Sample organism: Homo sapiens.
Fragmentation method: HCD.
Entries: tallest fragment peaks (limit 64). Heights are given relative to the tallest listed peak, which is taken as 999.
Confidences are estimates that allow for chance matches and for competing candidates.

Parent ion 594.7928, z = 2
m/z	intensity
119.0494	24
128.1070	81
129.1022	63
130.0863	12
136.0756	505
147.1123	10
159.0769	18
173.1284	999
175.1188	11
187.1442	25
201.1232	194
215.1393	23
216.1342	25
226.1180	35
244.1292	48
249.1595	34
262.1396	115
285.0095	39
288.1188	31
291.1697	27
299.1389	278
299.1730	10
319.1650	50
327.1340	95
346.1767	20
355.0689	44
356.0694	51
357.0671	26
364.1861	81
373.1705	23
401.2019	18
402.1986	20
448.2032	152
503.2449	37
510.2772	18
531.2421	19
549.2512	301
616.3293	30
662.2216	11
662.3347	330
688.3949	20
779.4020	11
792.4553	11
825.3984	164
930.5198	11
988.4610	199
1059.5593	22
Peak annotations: 147.1123 = y1 +K, 262.1396 = y2 +N[Deamidated], 448.2032 = y4 +EG, 549.2512 = y5 +T, 662.3347 = y6 +I, 825.3984 = y7 +Y, 988.4610 = y8 +Y, 201.1232 = b2 +LS, 364.1861 = b3 +Y, 129.1022 = y1-H2O, 130.0863 = y1-NH3, 244.1292 = y2-H2O, 531.2421 = y5-H2O, 346.1767 = b3-H2O, 173.1284 = a2, 187.1442 = int(IT-CO), 215.1393 = int(IT), 288.1188 = int(TEG), 299.1389 = int(YY-CO), 327.1340 = int(YY), 401.2019 = int(ITEG), 136.0756 = imm. Y
Likeliest peptide: LSYYITEGN[Deamidated]K [99%]
Molecular formula: C54H81N11O19
Monoisotopic mass: 1187.5710 Da
Mass error: +0.0 ppm
Intensity explained: 84%
Cleavages seen: 7 of 9
Protein match: Cadherin-23 (CDH23, Q9H251)
Position in protein: 1563-1572